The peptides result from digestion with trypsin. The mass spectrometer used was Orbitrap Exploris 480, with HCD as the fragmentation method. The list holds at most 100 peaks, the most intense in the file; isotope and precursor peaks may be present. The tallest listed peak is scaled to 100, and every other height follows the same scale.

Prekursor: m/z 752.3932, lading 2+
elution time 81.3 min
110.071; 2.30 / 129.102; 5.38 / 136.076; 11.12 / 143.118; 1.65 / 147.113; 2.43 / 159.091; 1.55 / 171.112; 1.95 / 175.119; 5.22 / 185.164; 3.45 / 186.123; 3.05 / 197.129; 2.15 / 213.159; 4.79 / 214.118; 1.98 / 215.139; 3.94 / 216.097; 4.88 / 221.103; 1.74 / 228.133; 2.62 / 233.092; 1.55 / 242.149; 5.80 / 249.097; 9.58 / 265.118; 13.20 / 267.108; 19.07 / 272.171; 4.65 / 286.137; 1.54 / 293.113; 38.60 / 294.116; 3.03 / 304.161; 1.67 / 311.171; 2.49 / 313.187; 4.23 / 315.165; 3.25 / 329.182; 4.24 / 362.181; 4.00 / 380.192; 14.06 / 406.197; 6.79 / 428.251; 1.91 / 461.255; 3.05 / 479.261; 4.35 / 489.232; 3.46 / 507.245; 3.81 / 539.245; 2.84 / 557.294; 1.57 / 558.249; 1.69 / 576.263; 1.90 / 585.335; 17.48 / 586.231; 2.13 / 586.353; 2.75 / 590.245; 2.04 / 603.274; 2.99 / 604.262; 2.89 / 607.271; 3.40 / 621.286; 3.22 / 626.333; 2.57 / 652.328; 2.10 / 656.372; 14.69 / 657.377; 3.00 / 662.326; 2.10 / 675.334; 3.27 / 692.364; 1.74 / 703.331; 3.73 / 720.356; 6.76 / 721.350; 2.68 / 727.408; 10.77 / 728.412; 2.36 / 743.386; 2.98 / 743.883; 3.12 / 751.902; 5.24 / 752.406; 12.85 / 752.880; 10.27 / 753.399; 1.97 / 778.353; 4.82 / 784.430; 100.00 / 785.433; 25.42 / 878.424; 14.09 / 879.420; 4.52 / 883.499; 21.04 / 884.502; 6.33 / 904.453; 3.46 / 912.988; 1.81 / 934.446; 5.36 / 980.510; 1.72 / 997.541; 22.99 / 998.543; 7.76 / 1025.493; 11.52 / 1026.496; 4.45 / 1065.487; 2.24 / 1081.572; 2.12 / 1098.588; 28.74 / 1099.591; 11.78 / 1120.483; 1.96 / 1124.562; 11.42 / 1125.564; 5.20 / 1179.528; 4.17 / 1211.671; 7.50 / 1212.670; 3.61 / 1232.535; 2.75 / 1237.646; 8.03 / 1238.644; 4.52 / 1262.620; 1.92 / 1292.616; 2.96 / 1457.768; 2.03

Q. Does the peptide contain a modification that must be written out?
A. Nope.

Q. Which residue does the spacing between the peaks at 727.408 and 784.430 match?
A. The observed gap, 57.022, agrees with the residue mass of glycine (G), 57.021.

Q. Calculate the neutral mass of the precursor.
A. The expression (m/z − 1.00728) × 2 evaluates to 1502.772 Da.

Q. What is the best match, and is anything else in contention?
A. YEITNVGAAPALER (99%)

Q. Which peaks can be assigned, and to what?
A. immonium Y = 136.076 | y1 = 175.119 | internal NV-28 = 186.123 | internal IT-18 = 197.129 | internal NV = 214.118 | internal IT = 215.139 | internal TN = 216.097 | internal VGA = 228.133 | a2 = 265.118 | b2 = 293.113 | b2 M+1 = 294.116 | y2 = 304.161 | internal AAPA = 311.171 | internal TNV = 315.165 | internal ITN = 329.182 | b3 = 406.197 | internal ITNV = 428.251 | b4-18 = 489.232 | b4 = 507.245 | y5 = 585.335 | b5-18 = 603.274 | b5-17 = 604.262 | b5 = 621.286 | y6 = 656.372 | y6 M+1 = 657.377 | a6 = 692.364 | b6-17 = 703.331 | b6 = 720.356 | y7 = 727.408 | y7 M+1 = 728.412 | precursor-18^2 = 743.386 | precursor-17^2 = 743.883 | y8 = 784.430 | y8 M+1 = 785.433 | y9 = 883.499 | y9 M+1 = 884.502 | y10-17 = 980.510 | y10 = 997.541 | y10 M+1 = 998.543 | y11 = 1098.588 | y11 M+1 = 1099.591 | y12 = 1211.671 | y12 M+1 = 1212.670
Probably co-isolated: IVINMGVGEATADSK (2+), giving y1 = 147.113 | b2 = 213.159 | y8 = 778.353 | y10 = 934.446 | y11 = 1065.487 | y12 = 1179.528 | y13 = 1292.616